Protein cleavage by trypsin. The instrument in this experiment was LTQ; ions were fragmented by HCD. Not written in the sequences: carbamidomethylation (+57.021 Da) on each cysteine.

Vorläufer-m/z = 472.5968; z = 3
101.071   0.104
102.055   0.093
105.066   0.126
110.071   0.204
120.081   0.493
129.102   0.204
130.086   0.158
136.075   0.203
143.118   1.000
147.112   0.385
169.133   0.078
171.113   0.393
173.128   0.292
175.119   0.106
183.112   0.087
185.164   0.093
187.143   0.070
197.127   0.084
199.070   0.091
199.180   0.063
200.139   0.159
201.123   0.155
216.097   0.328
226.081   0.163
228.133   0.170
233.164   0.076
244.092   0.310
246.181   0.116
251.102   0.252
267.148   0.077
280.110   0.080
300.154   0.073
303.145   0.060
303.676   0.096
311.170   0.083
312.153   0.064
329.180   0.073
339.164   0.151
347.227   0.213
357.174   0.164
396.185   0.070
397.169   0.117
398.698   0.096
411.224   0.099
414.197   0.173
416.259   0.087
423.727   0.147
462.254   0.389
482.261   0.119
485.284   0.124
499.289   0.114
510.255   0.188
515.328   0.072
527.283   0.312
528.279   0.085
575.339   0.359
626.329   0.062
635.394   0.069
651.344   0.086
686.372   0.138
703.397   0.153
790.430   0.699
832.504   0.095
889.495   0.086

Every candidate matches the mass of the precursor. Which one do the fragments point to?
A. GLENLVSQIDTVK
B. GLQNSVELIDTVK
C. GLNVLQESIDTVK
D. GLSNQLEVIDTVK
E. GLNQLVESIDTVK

A, which is GLENLVSQIDTVK.

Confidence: confident, 99%
Peak labels:
Q immonium 101.071
E immonium 102.055
y1-H2O 129.102
y1-NH3 130.086
a2 143.118
y1 147.112
b2 171.113
int(TV-CO) 173.128
int(TV-H2O) 183.112
int(NL-CO) 200.139
int(TV) 201.123
int(SQ) 216.097
int(EN-H2O) 226.081
int(NL) 228.133
int(EN) 244.092
y2 246.181
b3 300.154
int(SQI-H2O) 311.170
int(SQI) 329.180
int(LEN-H2O) 339.164
y3 347.227
int(LEN) 357.174
b4-H2O 396.185
b4-NH3 397.169
b4 414.197
y4 462.254
a5 499.289
b5-NH3 510.255
b5 527.283
y5 575.339
y6-NH3 686.372
y6 703.397
y7 790.430
y8 889.495